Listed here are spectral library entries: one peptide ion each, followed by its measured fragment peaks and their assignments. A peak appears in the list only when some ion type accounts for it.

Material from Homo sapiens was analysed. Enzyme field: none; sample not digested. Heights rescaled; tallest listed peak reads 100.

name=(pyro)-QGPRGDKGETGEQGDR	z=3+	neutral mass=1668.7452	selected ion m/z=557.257
#mz,Relative,assignment
175.1191,10.3,y1
347.1674,3.9,y3
390.1925,3.8,b8 2+
422.2131,3.7,b4
454.7140,8.5,b9 2+
475.2261,13.8,y4
594.2628,16.4,b6
604.2702,8.0,y5
661.2913,25.9,y6
722.3559,6.7,b7
762.3398,17.6,y7
891.3827,3.7,y8
1669.7478,100.0,p
Confidence: confident, 99%

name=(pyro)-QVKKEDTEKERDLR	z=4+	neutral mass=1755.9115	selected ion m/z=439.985
#mz,Relative,assignment
175.1191,3.5,y1
183.1129,5.9,a2
288.2030,19.9,y2
298.6728,1.8,b5 2+
490.5792,2.1,b12 3+
529.2756,2.8,int KERD
816.4690,10.0,y6
945.5104,6.7,y7
1046.5601,19.0,y8
1161.5863,5.1,y9
1290.6215,4.7,y10
1756.9178,100.0,p
Confidence: confident, 99%

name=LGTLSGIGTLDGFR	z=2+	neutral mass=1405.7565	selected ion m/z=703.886
#mz,Relative,assignment
120.0810,4.4,imm(F)
143.1178,3.7,a2
159.0763,4.5,int GT
171.1128,9.1,b2
175.1190,8.2,y1
187.1441,12.3,int TL-CO
201.1233,5.0,int LS
215.1389,3.8,int TL
254.1500,28.5,b3-H2O
272.1604,29.3,b3
359.1929,3.9,int GTLS
367.2338,4.2,b4-H2O
379.2088,50.7,y3
454.2650,4.9,b5-H2O
494.2350,4.2,y4
511.2876,10.2,b6-H2O
607.3191,5.8,y5
708.3695,12.0,y6
765.3890,82.4,y7
878.4731,17.5,y8
935.4949,60.5,y9
1004.5133,8.3,y10-H2O
1022.5268,100.0,y10
1135.6121,14.1,y11
Confidence: confident, 99%

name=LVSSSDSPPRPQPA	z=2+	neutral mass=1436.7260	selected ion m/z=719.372
#mz,Relative,assignment
175.0716,8.5,int SS
185.1651,60.8,a2
187.1079,30.5,y2
213.1600,27.1,b2
226.1188,6.8,int PQ
290.0989,5.5,int SSD
300.1909,5.9,b3
377.1302,5.1,int SSSD
665.3709,10.6,y6
762.4259,79.6,y7
849.4573,76.0,y8
964.4845,23.5,y9
1026.5161,6.8,b10
1033.5157,5.7,y10-H2O
1051.5131,28.2,y10
1138.5519,19.0,y11
1223.6339,7.0,a12
1225.5825,100.0,y12
1251.6370,8.0,b12
Confidence: confident, 99%